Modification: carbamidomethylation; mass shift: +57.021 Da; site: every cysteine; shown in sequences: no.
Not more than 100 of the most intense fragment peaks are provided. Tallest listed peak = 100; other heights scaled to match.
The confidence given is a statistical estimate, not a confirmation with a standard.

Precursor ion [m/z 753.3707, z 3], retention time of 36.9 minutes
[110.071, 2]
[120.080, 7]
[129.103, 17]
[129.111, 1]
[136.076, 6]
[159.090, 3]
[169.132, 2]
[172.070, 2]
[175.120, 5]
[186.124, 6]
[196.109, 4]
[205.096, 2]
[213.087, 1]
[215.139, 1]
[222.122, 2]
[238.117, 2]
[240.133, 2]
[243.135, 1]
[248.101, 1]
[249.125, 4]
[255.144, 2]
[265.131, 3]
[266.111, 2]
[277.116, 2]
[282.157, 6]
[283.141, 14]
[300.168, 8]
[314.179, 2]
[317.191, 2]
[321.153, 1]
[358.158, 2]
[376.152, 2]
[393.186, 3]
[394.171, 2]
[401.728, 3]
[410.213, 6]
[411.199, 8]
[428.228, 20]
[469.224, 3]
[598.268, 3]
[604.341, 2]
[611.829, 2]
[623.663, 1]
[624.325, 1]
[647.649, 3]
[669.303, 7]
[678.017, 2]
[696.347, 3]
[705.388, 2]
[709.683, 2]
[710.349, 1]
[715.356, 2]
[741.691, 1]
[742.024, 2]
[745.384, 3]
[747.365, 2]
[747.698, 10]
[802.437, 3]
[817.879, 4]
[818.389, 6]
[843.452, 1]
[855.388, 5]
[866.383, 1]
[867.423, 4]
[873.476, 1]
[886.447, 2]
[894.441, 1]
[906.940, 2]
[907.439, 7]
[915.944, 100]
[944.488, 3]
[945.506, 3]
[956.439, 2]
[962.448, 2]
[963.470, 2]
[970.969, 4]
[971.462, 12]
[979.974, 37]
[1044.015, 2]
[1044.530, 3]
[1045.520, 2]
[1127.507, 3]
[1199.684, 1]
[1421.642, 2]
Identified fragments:
175.120 y1
469.224 y3
598.268 y4
669.303 y5
855.388 y6
956.439 y7
1127.507 y9
1421.642 y11
817.879 y13 2+
867.423 y14 2+
915.944 y15 2+
979.974 y16 2+
1044.015 y17 2+
696.347 y17 3+
715.356 y18 3+
172.070 b2
300.168 b3
428.228 b4
321.153 y2-NH3
906.940 y15-H2O 2+
907.439 y15-NH3 2+
970.969 y16-H2O 2+
971.462 y16-NH3 2+
282.157 b3-H2O
283.141 b3-NH3
410.213 b4-H2O
411.199 b4-NH3
886.447 b16-H2O 2+
747.365 prec-H2O 3+
747.698 prec-NH3 3+
186.124 internal-GK
120.080 F immonium
136.076 Y immonium
159.090 W immonium
Proposed sequence: NGKQPVGRFFGNTWAEMYR
Conf.: 99%
Modified residues: none | Mass error: +2.3 ppm | Intensity explained: 72% | Protein match: Aldo-keto reductase family 7 member A3 (AKR7A3, O95154) | Precursor neutral mass: 2257.090 Da | Residues the ladder does not order: G7-R8, G11-N12, M17-Y18

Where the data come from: The sample under study is from Homo sapiens. Protease for the digest: trypsin. MS/MS fragmentation: HCD.